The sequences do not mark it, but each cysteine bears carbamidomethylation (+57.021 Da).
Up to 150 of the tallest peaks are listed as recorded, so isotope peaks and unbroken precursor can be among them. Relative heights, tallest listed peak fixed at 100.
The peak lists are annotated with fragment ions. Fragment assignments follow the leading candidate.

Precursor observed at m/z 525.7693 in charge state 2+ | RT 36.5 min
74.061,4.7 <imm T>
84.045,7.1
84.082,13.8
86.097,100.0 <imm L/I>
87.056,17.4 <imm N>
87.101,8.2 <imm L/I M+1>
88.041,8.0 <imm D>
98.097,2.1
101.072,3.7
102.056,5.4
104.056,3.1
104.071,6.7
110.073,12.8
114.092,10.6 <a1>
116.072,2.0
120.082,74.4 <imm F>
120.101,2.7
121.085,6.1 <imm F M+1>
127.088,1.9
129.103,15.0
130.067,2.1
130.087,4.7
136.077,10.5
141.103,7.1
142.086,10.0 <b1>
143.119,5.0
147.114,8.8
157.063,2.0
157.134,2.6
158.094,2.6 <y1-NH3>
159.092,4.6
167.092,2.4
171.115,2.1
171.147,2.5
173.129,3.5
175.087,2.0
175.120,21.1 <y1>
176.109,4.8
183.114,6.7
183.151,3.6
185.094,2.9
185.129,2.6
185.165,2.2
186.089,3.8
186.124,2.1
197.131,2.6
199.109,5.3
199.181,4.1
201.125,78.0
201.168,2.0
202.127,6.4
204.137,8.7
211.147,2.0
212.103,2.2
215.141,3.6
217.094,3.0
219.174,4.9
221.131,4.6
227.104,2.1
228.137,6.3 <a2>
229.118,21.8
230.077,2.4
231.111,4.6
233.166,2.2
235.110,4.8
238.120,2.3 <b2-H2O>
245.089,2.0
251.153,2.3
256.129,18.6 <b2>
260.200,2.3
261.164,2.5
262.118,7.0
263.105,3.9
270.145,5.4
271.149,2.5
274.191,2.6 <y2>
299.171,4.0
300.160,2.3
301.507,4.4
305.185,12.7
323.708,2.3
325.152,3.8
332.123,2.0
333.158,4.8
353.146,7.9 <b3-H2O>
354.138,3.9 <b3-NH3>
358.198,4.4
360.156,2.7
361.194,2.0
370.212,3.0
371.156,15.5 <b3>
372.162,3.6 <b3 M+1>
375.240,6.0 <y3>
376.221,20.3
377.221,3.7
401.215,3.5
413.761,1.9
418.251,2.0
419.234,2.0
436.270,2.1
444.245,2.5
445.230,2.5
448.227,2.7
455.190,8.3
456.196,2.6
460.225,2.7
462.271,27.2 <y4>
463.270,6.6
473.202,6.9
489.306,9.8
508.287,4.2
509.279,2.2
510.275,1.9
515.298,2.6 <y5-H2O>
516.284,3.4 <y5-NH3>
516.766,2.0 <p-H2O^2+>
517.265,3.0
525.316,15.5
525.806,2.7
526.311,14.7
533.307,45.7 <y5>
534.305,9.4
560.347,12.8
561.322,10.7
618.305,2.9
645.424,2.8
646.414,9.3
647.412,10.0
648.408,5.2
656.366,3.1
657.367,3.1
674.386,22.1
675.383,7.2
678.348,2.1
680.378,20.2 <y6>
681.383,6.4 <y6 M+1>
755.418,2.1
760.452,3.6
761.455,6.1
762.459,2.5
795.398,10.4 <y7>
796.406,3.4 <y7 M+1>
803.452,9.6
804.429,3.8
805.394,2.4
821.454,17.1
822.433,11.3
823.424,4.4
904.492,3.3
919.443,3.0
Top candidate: [Formyl]-LNDFASTVR (0.90)
Mods: formylation on the N-terminus; Molecular formula: C45H71N13O16; Share of listed intensity explained: 39%; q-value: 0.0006; Protein: Cytochrome c oxidase subunit 5A, mitochondrial (COX5A, P20674); Residues: 99-107; Protein's organism: Homo sapiens; Observed mass: 1049.524 Da; Residues whose order the peaks leave open: none

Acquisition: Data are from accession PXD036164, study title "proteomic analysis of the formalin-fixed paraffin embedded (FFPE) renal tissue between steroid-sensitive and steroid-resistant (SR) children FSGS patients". The sample originates from Homo sapiens. Pediatric focal segmental glomerulosclerosis patients were compared by steroid response to find proteins and pathways linked to steroid resistance. Formalin-fixed paraffin-embedded renal biopsies from steroid-sensitive and steroid-resistant patients were profiled by label-free LC-MS/MS proteomics. The sample: material: kidney biopsy, formalin-fixed paraffin-embedded; clinical group: focal segmental glomerulosclerosis (children). The protease used was trypsin. Mass spectrometer Q Exactive HF, fragmentation HCD.